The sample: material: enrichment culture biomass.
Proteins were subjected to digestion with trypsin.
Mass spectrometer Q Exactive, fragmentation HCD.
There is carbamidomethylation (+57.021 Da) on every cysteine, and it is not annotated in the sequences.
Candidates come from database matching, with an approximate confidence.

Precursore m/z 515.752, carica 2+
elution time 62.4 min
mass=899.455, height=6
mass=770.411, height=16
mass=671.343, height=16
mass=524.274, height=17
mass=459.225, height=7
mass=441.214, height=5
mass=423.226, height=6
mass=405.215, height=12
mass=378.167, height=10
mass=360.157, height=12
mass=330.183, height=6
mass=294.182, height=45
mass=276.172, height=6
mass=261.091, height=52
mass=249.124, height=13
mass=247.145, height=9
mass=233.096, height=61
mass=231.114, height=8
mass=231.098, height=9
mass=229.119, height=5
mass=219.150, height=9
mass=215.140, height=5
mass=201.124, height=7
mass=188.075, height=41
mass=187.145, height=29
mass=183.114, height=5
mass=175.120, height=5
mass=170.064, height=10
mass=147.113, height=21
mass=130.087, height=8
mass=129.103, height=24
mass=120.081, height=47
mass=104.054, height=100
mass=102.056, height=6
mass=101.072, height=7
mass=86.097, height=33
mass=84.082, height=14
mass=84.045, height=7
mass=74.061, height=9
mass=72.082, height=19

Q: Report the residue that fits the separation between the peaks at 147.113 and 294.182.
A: Peak-to-peak difference 147.069; matches phenylalanine (F), residue mass 147.068.

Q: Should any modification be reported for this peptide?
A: Modifications to report: none.

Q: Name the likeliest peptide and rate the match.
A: MEVFTEFK
Probability: 99%
Not ruled out: -

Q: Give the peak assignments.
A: 72.082 -> Imm-V, 74.061 -> Imm-T, 84.045 -> Imm-E-H2O, 84.082 -> Imm-K-NH3, 102.056 -> Imm-E, 104.054 -> Imm-M, 120.081 -> Imm-F, 129.103 -> y1-H2O, 130.087 -> y1-NH3, 147.113 -> y1, 201.124 -> int EV-CO, 219.150 -> int VF-CO, 229.119 -> int EV, 231.098 -> int TE, 231.114 -> int FT-H2O, 233.096 -> a2, 247.145 -> int VF, 249.124 -> int FT, 261.091 -> b2, 276.172 -> y2-H2O, 294.182 -> y2, 360.157 -> b3, 378.167 -> int FTE, 405.215 -> y3-H2O, 423.226 -> y3, 524.274 -> y4, 671.343 -> y5, 770.411 -> y6, 899.455 -> y7

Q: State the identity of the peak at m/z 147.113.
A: For m/z 147.113, the assignment is y1: the last residue (K), charge 1+.

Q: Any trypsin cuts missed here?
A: There are none.